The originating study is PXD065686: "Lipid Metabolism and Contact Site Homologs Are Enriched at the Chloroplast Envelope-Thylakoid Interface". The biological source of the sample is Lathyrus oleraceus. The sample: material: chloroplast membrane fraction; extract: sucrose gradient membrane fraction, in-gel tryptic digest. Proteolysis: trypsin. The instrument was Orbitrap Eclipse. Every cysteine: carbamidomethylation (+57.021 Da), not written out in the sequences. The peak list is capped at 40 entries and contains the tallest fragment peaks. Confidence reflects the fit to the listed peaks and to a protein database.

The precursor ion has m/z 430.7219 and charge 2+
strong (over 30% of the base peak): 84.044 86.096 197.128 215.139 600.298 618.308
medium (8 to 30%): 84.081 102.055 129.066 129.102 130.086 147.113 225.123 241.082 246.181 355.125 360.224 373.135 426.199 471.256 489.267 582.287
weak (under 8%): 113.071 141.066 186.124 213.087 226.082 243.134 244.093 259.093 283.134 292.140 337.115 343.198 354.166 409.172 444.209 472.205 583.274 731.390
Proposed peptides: {"ELEENVK": 0.99}
Calculated monoisotopic mass: 859.4287 Da
Precursor error: +0.6 ppm
Share of listed intensity explained: 73%
Bonds covered: 6 of 6
Protein: Uncharacterized protein (KIW84_070139, A0A9D4ZU21)
Species: Pisum sativum
Neutral mass: 859.429 Da
Order not fixed by the main ion series: none
Ions assigned: 84.04 -> imm. E-H2O, 84.08 -> imm. K-NH3, 86.10 -> imm. L/I, 102.06 -> a1, 129.10 -> y1-H2O, 130.09 -> y1-NH3, 147.11 -> y1, 215.14 -> a2, 225.12 -> b2-H2O, 226.08 -> EN-H2O internal, 241.08 -> EE-H2O internal, 243.13 -> b2, 244.09 -> EN internal, 246.18 -> y2, 259.09 -> EE internal, 343.20 -> y3-NH3, 354.17 -> b3-H2O, 355.13 -> EEN-H2O internal, 360.22 -> y3, 373.14 -> EEN internal, 471.26 -> y4-H2O, 472.21 -> EENV internal, 489.27 -> y4, 600.30 -> y5-H2O, 618.31 -> y5, 731.39 -> y6